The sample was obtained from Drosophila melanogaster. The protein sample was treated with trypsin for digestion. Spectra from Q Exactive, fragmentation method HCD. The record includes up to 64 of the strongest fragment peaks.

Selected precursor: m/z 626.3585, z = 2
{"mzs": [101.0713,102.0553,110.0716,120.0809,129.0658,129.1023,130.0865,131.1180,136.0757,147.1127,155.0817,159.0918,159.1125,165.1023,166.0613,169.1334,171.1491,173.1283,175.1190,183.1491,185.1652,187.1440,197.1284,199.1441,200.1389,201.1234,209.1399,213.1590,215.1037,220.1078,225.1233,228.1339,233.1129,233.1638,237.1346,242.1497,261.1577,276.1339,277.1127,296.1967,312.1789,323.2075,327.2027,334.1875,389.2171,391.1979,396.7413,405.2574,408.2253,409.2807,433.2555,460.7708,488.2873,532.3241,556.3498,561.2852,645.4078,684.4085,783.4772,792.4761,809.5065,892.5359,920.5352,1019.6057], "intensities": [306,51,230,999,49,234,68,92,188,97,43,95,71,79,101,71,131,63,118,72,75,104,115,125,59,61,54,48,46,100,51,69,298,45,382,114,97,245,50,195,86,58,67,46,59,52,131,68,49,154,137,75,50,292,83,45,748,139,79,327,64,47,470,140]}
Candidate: IQYLNVLFNK - probable
Theoretical neutral mass: 1250.7023 Da; Precursor mass error: +0.1 ppm; Matched intensity: 25%; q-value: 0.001; Source protein: AT19250p (Dmel\CG15435, Q9VR03); Location: 166-175; Precursor neutral mass: 1250.702 Da; Order taken from the database: I1-Q2, Y3-L7
Assigned peaks:
101.07  immonium Q
120.08  immonium F
129.10  y1-H2O
130.09  y1-NH3
136.08  immonium Y
147.11  y1
225.12  b2-NH3
242.15  b2
261.16  y2
391.20  y3-NH3
408.23  y3